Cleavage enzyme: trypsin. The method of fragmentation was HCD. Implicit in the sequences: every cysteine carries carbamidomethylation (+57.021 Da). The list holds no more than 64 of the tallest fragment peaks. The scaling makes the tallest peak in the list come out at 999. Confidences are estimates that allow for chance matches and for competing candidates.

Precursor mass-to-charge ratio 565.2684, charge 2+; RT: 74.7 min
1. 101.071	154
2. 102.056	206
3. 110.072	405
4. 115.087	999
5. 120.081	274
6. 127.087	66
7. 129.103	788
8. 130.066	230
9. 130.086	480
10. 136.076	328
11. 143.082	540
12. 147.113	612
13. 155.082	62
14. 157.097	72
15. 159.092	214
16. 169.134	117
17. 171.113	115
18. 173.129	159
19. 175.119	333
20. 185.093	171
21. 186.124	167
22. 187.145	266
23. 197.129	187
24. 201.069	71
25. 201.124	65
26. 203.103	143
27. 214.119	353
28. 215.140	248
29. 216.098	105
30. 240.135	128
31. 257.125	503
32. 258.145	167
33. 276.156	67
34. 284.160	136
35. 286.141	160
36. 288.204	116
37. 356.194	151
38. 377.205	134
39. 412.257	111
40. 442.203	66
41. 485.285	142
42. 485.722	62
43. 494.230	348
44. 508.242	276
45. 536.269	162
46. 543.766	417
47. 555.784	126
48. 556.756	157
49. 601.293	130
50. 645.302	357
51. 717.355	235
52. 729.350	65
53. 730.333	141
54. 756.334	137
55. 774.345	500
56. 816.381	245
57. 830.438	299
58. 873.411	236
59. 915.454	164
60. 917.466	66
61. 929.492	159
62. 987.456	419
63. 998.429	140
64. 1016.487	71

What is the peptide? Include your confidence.
[Carbamyl]-VNVEHMTEK
Confidence: very high, 99%

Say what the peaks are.
102.056 imm. E, 110.072 imm. H, 115.087 a1, 129.103 y1-H2O, 130.086 y1-NH3, 143.082 b1, 147.113 y1, 186.124 internal NV-CO, 214.119 internal NV, 257.125 b2, 258.145 y2-H2O, 276.156 y2, 356.194 b3, 377.205 y3, 485.722 y8-NH3^2+, 494.230 y8^2+, 508.242 y4, 556.756 p-NH3^2+, 645.302 y5, 756.334 y6-H2O, 774.345 y6, 873.411 y7, 987.456 y8
Likely also present: LTVSEDGPGVR (2+), giving 175.119 y1, 215.140 b2, 485.285 y5, 729.350 y7, 816.381 y8, 915.454 y9